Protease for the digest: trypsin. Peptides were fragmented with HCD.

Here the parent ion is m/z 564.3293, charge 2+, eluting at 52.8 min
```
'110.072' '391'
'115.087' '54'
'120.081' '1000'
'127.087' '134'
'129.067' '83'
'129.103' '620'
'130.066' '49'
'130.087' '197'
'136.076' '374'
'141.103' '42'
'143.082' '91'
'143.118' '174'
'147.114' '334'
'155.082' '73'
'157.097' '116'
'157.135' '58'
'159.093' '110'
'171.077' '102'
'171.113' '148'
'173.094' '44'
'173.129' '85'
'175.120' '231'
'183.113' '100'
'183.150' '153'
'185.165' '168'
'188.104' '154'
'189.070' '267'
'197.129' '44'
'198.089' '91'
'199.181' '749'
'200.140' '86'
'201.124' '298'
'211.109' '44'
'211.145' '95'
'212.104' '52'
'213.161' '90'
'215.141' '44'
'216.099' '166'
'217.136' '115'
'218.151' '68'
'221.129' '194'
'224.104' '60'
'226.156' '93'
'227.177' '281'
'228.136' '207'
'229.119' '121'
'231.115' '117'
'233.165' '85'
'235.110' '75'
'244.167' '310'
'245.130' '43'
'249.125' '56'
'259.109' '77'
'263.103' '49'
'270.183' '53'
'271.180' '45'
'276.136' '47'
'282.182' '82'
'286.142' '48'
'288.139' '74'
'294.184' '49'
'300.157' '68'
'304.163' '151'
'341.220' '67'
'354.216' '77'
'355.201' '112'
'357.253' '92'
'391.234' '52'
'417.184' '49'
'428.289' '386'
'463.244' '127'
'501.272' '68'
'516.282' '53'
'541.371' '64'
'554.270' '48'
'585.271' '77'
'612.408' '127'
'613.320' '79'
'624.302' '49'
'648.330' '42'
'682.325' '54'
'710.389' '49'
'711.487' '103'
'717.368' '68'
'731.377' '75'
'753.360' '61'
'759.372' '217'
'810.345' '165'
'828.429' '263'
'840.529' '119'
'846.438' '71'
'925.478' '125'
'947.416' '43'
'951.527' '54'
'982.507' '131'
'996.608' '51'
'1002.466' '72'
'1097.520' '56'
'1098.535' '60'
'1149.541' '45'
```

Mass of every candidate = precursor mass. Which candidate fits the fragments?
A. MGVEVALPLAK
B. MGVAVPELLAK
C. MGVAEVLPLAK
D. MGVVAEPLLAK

A = MGVEVALPLAK. b and y ion matches: 11 for A, 6 for B, 8 for C and 7 for D.

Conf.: very high, 99%
Annotated peaks: 129.10 (y1-H2O), 130.09 (y1-NH3), 147.11 (y1), 189.07 (b2), 200.14 (y2-H2O), 201.12 (y2-NH3), 218.15 (y2), 288.14 (b3), 417.18 (b4), 428.29 (y4), 541.37 (y5), 612.41 (y6), 711.49 (y7), 840.53 (y8), 996.61 (y10)